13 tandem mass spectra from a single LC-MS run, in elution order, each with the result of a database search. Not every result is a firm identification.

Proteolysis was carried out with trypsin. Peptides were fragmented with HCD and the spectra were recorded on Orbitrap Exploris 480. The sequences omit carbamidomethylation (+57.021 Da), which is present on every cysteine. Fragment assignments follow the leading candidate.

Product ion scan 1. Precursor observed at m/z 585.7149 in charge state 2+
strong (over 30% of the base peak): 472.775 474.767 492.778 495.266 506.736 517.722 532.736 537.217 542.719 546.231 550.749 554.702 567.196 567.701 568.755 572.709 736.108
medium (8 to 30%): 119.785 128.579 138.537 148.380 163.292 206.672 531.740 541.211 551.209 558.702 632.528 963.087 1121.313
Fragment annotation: nothing assigned
Top hit: not identified

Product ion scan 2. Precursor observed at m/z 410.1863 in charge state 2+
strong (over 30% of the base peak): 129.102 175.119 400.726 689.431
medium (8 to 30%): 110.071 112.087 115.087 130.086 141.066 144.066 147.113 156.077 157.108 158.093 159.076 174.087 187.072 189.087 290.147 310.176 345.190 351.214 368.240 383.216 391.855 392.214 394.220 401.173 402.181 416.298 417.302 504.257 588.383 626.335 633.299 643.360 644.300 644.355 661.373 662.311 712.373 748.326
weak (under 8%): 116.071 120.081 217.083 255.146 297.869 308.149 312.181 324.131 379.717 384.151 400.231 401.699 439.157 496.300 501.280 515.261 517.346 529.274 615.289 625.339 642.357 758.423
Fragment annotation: 147.11 is y1 +K, 310.18 is y2 +Y, 504.26 is y4 +GH, 633.30 is y5 +E, 748.33 is y6 +D, 187.07 is b2 +AD, 129.10 is y1-H2O, 130.09 is y1-NH3, 615.29 is y5-H2O, 308.15 is y5-H2O^2, 159.08 is a2, 110.07 is imm. H
Top hit: ADEGHYK
Confidence: 90%
PTMs: none; Monoisotopic mass: 818.3559 Da; Precursor error: +2.6 ppm; Bond coverage: 5 of 6
Looks chimeric with: RGVSEDR, 2+, precursor 409.71. Ions: 175.12 is y1, 290.15 is y2, 400.23 is b4, 529.27 is b5, 644.30 is b6, 662.31 is y6

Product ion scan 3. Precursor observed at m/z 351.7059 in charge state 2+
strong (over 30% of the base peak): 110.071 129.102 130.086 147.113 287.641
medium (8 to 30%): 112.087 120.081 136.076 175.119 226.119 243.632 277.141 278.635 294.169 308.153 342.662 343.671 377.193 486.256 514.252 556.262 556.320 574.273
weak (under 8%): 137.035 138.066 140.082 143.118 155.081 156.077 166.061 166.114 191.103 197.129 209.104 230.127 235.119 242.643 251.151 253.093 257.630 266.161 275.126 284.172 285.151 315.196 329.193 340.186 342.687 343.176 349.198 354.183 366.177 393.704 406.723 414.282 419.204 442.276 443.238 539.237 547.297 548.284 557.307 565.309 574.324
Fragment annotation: nothing assigned
Top hit: no peptide assigned

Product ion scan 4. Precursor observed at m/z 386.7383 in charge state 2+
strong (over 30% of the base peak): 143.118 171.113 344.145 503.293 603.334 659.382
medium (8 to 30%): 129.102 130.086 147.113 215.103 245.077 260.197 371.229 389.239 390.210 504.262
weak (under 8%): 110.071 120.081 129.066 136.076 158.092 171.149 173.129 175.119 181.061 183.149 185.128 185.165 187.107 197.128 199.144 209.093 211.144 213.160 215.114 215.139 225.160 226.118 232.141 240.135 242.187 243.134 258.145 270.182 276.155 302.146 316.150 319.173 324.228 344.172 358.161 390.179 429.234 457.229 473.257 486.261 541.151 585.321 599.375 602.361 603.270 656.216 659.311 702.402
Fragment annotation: 175.12 is y1 +R, 232.14 is y2 +G, 319.17 is y3 +S, 390.21 is y4 +A, 503.29 is y5 +L, 602.36 is y6 +V, 659.38 is y7 +G, 171.11 is b2 +IG, 270.18 is b3 +V, 158.09 is y1-NH3, 215.11 is y2-NH3, 302.15 is y3-NH3, 486.26 is y5-NH3, 143.12 is a2, 242.19 is a3, 185.13 is int(LA), 185.17 is int(VL-CO), 213.16 is int(VL), 371.23 is int(VLAS)
Top hit: IGVLASGR
Confidence: 99%
PTMs: none; Monoisotopic mass: 771.4603 Da; Precursor error: +2.3 ppm; Bond coverage: 7 of 7

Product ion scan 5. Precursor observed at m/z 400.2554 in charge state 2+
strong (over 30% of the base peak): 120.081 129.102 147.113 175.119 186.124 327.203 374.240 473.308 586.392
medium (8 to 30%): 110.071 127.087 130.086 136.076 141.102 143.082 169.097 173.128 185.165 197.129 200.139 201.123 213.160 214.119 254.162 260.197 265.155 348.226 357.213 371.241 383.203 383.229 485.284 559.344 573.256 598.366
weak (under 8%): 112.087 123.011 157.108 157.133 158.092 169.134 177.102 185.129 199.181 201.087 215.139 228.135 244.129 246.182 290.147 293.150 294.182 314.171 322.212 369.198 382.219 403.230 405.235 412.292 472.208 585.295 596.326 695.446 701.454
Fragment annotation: 147.11 is y1 +K, 260.20 is y2 +L, 374.24 is y3 +N, 473.31 is y4 +V, 586.39 is y5 +I, 214.12 is b2 +NV, 327.20 is b3 +I, 129.10 is y1-H2O, 130.09 is y1-NH3, 357.21 is y3-NH3, 186.12 is a2
Top hit: NVIVNLK
Confidence: 85%
Other possibilities: another sequence or form (15%)
PTMs: none; Monoisotopic mass: 798.4963 Da; Precursor error: -0.1 ppm; Bond coverage: 5 of 6

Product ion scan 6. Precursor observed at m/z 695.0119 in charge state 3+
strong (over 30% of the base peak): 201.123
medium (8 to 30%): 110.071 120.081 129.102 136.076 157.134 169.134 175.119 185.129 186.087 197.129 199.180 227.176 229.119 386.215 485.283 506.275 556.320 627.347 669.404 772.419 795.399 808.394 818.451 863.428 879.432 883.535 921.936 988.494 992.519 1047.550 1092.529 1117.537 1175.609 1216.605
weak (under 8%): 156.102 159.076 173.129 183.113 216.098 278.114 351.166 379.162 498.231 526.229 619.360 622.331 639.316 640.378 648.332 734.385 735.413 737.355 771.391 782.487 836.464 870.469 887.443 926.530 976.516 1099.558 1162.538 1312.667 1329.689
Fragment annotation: 772.42 is y7, 887.44 is y8 +D, 988.49 is y9 +T, 1117.54 is y10 +E, 1216.61 is y11 +V, 1329.69 is y12 +I, 229.12 is b2 +DI, 129.10 is y1-H2O, 1312.67 is y12-NH3, 201.12 is a2, 216.10 is int(TGG), 278.11 is int(GGY), 379.16 is int(TGGY), 120.08 is imm. F, 136.08 is imm. Y
Top hit: DITGGYFIVETDPEEAAKK
Confidence: 90%
PTMs: none; Monoisotopic mass: 2082.0157 Da; Precursor error: -0.9 ppm; Bond coverage: 7 of 18
Looks chimeric with: RIEQLTETQVTLIAVGPGR, 3+, precursor 694.40. Ions: 175.12 is y1, 386.22 is y4, 485.28 is y5, 556.32 is y6, 640.38 is b5, 669.40 is y7, 782.49 is y8, 870.47 is b7, 883.54 is y9

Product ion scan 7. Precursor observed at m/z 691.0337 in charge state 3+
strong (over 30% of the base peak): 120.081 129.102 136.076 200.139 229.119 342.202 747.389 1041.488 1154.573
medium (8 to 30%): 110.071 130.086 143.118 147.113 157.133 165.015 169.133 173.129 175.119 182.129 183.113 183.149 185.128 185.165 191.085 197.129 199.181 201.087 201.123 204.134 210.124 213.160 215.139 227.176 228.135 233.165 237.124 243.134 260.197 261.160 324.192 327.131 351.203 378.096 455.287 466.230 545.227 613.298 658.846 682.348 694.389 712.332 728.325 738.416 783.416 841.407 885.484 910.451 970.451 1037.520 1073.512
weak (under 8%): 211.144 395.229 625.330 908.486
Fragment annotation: 147.11 is y1 +K, 260.20 is y2 +L, 747.39 is y7, 910.45 is y8 +Y, 1073.51 is y9 +Y, 625.33 is b6, 738.42 is b7 +L, 885.48 is b8 +F, 129.10 is y1-H2O, 130.09 is y1-NH3, 143.12 is a2, 327.13 is int(PND), 120.08 is imm. F, 136.08 is imm. Y
Top hit: GLKPNDLFLYYGDDSLLK
Confidence: 90%
PTMs: none; Monoisotopic mass: 2070.0674 Da; Precursor error: +5.7 ppm; Bond coverage: 8 of 17
Looks chimeric with: QVIAELDFDFGK, 2+, precursor 691.35. Ions: 204.13 is y2, 228.14 is b2, 351.20 is y3, 466.23 is y4, 613.30 is y5, 728.33 is y6, 841.41 is y7, 970.45 is y8, 1041.49 is y9, 1154.57 is y10

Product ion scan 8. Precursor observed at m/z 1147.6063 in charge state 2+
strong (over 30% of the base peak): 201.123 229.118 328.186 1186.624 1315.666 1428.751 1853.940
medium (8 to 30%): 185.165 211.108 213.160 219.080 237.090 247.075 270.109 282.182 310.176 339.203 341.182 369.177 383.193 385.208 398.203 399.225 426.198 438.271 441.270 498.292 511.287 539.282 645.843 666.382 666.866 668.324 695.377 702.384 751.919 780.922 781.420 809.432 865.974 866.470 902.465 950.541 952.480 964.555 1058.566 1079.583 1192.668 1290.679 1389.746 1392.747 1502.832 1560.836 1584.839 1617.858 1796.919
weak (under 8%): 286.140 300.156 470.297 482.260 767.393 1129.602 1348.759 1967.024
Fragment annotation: nothing assigned
Top hit: no peptide assigned

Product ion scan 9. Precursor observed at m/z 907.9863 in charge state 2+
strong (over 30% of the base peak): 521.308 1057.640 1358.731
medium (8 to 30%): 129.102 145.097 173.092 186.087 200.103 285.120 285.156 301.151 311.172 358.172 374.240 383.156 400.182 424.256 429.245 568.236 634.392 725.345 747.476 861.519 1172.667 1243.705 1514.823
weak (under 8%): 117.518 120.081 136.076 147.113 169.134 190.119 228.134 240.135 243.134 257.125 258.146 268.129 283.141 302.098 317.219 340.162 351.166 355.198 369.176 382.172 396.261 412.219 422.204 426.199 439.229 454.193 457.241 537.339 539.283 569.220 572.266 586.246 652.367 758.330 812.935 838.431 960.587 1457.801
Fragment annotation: nothing assigned
Top hit: unidentified

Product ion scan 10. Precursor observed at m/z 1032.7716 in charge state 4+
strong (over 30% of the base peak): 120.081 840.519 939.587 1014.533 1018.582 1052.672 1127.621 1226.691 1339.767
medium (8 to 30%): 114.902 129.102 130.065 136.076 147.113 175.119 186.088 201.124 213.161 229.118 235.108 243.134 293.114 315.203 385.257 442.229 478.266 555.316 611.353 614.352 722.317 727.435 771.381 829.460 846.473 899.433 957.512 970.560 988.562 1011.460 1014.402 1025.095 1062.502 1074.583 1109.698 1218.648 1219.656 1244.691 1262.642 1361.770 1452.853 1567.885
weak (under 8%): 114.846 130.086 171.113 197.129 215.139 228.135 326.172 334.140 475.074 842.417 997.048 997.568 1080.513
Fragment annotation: 175.12 is y1 +R, 385.26 is y3 +PL, 611.35 is y5 +PE, 771.38 is y6 +C, 842.42 is y7 +A, 899.43 is y8 +G, 1062.50 is y9 +Y, 215.14 is b2 +IT, 988.56 is b8, 197.13 is b2-H2O, 970.56 is b8-H2O, 326.17 is int(LPD), 120.08 is imm. F, 136.08 is imm. Y
Top hit: ITNLRNYLPDLSIEEMKGTLMASFQSLYGACPEPLR
Confidence: 90%
PTMs: only the fixed ones; Monoisotopic mass: 4127.0530 Da; Precursor error: +1.0 ppm; Bond coverage: 9 of 35

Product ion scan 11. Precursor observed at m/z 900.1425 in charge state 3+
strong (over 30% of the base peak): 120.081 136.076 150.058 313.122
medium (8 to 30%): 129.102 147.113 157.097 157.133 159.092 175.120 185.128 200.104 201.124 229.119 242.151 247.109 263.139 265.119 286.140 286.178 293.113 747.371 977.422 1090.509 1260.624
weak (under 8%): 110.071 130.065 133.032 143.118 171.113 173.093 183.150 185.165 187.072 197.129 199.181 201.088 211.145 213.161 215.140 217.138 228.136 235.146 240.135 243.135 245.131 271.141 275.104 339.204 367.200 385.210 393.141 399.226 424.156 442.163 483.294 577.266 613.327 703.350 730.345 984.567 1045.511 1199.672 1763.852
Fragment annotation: 175.12 is y1 +R, 703.35 is y5, 1045.51 is y8 +DNI, 200.10 is b3 +AGA, 271.14 is b4 +A, 483.29 is b6 +LV, 242.15 is int(LAG), 110.07 is imm. H, 136.08 is imm. Y
Top hit: AGAALVLAGLVSEGTTEIDNIYHIDR
Confidence: 60%
Other possibilities: another sequence or form (40%)

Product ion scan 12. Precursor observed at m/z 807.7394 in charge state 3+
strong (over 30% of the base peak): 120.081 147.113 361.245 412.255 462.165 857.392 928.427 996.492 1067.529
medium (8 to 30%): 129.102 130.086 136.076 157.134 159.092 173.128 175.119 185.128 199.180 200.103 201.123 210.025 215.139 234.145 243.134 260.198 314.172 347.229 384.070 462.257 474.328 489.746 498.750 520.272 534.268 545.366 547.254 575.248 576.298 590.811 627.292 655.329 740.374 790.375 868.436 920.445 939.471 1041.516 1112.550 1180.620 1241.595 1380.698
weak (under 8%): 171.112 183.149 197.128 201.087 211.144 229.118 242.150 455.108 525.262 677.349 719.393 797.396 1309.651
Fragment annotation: nothing assigned
Top hit: none found

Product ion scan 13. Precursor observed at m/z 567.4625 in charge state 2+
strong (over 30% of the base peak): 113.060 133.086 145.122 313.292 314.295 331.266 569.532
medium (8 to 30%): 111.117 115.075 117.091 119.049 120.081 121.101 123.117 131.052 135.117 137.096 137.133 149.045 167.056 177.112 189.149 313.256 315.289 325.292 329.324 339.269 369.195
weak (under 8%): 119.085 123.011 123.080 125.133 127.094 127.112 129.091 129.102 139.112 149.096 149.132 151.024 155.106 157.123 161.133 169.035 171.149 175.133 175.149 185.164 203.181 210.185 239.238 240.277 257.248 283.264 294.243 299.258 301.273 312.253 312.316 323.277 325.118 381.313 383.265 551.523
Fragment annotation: nothing assigned
Top hit: no confident match